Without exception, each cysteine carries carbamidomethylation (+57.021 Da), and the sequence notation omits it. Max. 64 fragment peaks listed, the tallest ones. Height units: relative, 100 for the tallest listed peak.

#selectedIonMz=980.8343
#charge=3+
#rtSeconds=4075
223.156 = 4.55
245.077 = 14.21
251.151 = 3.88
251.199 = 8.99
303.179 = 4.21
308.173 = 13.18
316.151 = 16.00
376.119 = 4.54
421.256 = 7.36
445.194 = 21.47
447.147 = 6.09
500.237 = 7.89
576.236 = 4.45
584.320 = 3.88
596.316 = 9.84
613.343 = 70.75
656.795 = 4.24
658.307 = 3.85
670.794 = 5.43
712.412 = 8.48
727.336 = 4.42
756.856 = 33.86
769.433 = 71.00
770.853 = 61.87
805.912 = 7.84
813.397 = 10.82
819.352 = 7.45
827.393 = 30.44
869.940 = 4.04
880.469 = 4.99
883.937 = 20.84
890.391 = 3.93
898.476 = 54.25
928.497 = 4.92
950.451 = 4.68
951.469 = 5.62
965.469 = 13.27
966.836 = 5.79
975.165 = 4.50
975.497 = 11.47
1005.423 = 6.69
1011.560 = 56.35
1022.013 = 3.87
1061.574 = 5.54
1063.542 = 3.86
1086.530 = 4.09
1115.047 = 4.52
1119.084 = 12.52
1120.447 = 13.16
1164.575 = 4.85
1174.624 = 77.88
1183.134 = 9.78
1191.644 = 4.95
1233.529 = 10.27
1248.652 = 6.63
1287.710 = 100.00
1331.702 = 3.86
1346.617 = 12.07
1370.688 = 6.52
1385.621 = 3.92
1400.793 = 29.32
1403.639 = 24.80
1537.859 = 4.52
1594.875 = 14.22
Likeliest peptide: SIDEMKDADDLIGHILYLEGVPNVQR (confident, 99%)
Modifications: none
Elemental formula: C128H206N34O43S
Precursor mass error: +3.8 ppm
Cleavages seen: 21 of 25
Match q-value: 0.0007
Residues the ladder does not order: S1-I2, P22-V24, Q25-R26
Annotated peaks: {"223.156": "internal-HI-CO", "245.077": "internal-DE", "251.151": "internal-HI", "303.179": "y2", "308.173": "internal-IGH", "316.151": "b3", "376.119": "internal-DEM", "421.256": "internal-LIGH", "445.194": "b4", "576.236": "b5", "596.316": "y5-NH3", "613.343": "y5", "712.412": "y6", "769.433": "y7", "770.853": "b14 2+", "819.352": "b7", "827.393": "b15 2+", "880.469": "y8-H2O", "883.937": "b16 2+", "890.391": "b8", "898.476": "y8", "965.469": "b17 2+", "975.165": "precursor-NH3 3+", "975.497": "precursor-NH3 3+ isotope", "1005.423": "b9", "1011.560": "y9", "1022.013": "b18 2+", "1061.574": "y19 2+", "1086.530": "b19 2+", "1115.047": "b20 2+", "1119.084": "y20 2+", "1120.447": "b10", "1164.575": "b21 2+", "1174.624": "y10", "1183.134": "y21 2+", "1233.529": "b11", "1248.652": "y22 2+", "1287.710": "y11", "1346.617": "b12", "1370.688": "y24 2+", "1385.621": "b13-H2O", "1400.793": "y12", "1403.639": "b13", "1537.859": "y13", "1594.875": "y14"}

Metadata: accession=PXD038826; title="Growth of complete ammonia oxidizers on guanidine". This sample is of Candidatus Nitrospira inopinata origin. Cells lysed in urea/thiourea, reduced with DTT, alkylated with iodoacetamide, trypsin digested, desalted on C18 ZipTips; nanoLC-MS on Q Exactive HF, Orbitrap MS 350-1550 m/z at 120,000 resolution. Enzyme used for proteolysis: trypsin. The instrument was Q Exactive HF, and the fragmentation method was HCD.